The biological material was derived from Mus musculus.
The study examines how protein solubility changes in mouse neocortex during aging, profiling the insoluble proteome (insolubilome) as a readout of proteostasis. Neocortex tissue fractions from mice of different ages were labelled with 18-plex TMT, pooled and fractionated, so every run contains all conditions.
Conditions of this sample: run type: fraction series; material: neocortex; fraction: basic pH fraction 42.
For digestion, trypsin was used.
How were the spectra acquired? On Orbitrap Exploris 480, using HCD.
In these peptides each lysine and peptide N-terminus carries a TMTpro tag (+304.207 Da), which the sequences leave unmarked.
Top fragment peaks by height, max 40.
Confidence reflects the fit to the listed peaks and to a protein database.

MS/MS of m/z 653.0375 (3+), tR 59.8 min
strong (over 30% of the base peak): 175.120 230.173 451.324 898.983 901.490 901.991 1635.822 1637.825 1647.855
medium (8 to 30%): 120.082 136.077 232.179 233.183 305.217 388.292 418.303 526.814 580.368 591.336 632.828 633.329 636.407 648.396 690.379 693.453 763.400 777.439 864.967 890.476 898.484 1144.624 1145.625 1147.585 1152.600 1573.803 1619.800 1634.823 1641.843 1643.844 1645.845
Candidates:
  LTEEERSDLEK 99%
Calculated mass: 1956.0661 Da; Precursor mass error: +12.6 ppm; Share of listed intensity explained: 21%; Protein: Dystonin (Dst, Q91ZU6); Residues: 1505-1515; Taxon: Mus musculus; Precursor neutral mass: 1956.091 Da; Residues whose order the peaks leave open: T2-E3, E5-D8
Annotation: {"451.324": "y1+ +K", "580.368": "y2+ +E", "693.453": "y3+ +L", "418.303": "b1+ +L", "648.396": "b3+ +TE", "777.439": "b4+ +E", "632.828": "b8++", "305.217": "whole tag", "633.329": "b8++ isotope"}